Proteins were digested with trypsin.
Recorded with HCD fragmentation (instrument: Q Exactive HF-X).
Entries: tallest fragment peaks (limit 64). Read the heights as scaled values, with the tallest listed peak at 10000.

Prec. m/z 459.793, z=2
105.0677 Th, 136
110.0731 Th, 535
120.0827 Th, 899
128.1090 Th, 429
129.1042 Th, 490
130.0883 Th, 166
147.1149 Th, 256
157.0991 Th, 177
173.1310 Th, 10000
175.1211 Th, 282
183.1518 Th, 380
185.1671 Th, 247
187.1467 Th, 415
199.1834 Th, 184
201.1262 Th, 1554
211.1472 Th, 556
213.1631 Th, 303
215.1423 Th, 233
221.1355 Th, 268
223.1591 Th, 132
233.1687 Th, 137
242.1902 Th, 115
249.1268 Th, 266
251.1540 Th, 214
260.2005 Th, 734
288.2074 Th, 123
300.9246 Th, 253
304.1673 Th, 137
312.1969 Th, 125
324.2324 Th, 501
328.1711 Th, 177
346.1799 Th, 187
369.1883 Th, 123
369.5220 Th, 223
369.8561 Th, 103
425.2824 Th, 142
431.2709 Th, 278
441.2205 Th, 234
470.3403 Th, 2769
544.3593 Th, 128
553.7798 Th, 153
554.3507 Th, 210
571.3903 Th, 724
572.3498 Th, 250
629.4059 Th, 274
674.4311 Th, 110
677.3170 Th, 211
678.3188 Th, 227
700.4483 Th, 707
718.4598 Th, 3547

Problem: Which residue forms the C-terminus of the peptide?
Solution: K, that is, lysine.

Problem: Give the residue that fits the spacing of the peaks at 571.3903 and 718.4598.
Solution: That is a gap of 147.0695, so it matches phenylalanine (F) (residue mass 147.0684).

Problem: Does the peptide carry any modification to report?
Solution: No modification to report.

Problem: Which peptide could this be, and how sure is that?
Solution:
1. SIFTPILK (0.99)

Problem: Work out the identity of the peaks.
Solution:
- 120.0827: imm F
- 129.1042: y1-H2O
- 130.0883: y1-NH3
- 147.1149: y1
- 173.1310: a2
- 183.1518: PI-CO internal
- 201.1262: b2
- 211.1472: PI internal
- 242.1902: y2-H2O
- 249.1268: FT internal
- 260.2005: y2
- 312.1969: TPI internal
- 324.2324: PIL internal
- 328.1711: FTP-H2O internal
- 346.1799: FTP internal
- 425.2824: TPIL internal
- 470.3403: y4
- 571.3903: y5
- 700.4483: y6-H2O
- 718.4598: y6

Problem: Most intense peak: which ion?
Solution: m/z 173.1310 is identified as a2, representing the first 2 residues (SI), charge 1+, minus CO.

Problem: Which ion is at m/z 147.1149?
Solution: m/z 147.1149 represents y1, namely the last residue (K), charge 1+.